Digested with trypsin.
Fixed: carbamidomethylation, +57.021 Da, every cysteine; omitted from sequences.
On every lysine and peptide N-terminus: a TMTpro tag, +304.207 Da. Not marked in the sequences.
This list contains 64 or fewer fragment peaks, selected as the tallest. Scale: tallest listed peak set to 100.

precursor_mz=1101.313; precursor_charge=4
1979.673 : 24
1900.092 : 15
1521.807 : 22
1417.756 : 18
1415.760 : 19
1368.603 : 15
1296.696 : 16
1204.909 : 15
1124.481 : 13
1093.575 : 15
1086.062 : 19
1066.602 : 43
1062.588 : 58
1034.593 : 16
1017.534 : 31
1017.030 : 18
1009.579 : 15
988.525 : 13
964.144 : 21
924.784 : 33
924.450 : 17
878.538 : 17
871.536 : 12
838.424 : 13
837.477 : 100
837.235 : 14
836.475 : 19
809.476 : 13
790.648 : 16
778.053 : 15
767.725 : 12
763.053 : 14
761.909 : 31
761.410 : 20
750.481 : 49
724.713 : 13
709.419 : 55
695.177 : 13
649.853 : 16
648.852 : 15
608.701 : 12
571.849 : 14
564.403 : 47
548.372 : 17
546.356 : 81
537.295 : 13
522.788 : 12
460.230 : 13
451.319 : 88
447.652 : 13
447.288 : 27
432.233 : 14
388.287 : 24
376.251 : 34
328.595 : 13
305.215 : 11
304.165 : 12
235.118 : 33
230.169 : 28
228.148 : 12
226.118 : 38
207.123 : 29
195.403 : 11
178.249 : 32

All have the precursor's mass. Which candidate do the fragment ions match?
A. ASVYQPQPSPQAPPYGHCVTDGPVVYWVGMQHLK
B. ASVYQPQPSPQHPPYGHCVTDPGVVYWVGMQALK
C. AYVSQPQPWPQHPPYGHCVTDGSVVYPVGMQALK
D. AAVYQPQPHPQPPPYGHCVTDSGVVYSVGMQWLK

D, namely AAVYQPQPHPQPPPYGHCVTDSGVVYSVGMQWLK. The number of matched b and y ions is 4 for A, 3 for B, 3 for C and 19 for D.

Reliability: high, 99%
Assigned peaks:
451.319  y1
564.403  y2
750.481  y3
878.538  y4
1009.579  y5
1066.602  y6
1415.760  y9
376.251  b1
447.288  b2
546.356  b3
709.419  b4
837.477  b5
1062.588  b7
1296.696  b9
648.852  b9²⁺
1521.807  b11
761.410  b11²⁺
988.525  b15²⁺
1017.030  b16²⁺
809.476  a5
1034.593  a7
207.123  PH-CO internal
226.118  QP internal
235.118  PH internal
460.230  PQPH internal
305.215  cleaved tag
761.909  b11²⁺ 13C
1017.534  b16²⁺ 13C